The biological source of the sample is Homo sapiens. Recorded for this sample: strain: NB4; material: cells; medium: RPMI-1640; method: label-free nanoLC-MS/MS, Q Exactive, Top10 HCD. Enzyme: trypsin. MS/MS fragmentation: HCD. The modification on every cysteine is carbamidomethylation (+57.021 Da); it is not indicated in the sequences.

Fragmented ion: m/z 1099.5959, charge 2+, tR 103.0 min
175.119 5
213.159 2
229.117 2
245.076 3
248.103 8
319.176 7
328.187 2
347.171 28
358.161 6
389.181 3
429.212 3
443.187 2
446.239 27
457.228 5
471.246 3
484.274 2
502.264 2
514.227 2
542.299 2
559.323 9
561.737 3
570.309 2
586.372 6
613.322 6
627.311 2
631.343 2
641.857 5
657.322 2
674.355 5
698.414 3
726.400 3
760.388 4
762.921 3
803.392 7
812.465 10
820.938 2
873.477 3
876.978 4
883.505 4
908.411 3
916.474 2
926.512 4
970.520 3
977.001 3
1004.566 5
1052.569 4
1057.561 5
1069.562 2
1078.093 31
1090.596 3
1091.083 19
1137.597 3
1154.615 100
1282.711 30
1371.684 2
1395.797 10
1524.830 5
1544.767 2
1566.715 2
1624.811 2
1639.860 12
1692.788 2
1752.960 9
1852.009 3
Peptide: [+43.0058]-FGVVLDEIKPSSAPELQAVR
Reliability: 0.99
Theoretical neutral mass: 2197.1743 Da | Error: +1.3 ppm | Explained intensity: 78% | Backbone bonds with an ion: 15 of 19 | Protein: Coatomer subunit epsilon (COPE, O14579) | Species: Homo sapiens | Measured neutral mass: 2197.177 Da | Residues whose order the peaks leave open: P14-E15, L16-V19
Ion assignments:
y1+: 175.119
y5+: 586.372
y7+: 812.465
y8+: 883.505
y9+: 970.520
y10+: 1057.561
y11+: 1154.615
y12+: 1282.711
y12++: 641.857
y13+: 1395.797
y14+: 1524.830
y14++: 762.921
y15+: 1639.860
y16+: 1752.960
y16++: 876.978
y17+: 1852.009
y17++: 926.512
y19++: 1004.566
b2+: 248.103
b3+: 347.171
b4+: 446.239
b5+: 559.323
b6+: 674.355
b7+: 803.392
b8+: 916.474
y11-NH3+: 1137.597
a3+: 319.176
parent-H2O++: 1090.596
parent-NH3++: 1091.083
int(VL): 213.159
int(LD): 229.117
int(DE): 245.076
int(VLD): 328.187
int(LDE): 358.161
int(VLDE): 457.228
int(LDEI): 471.246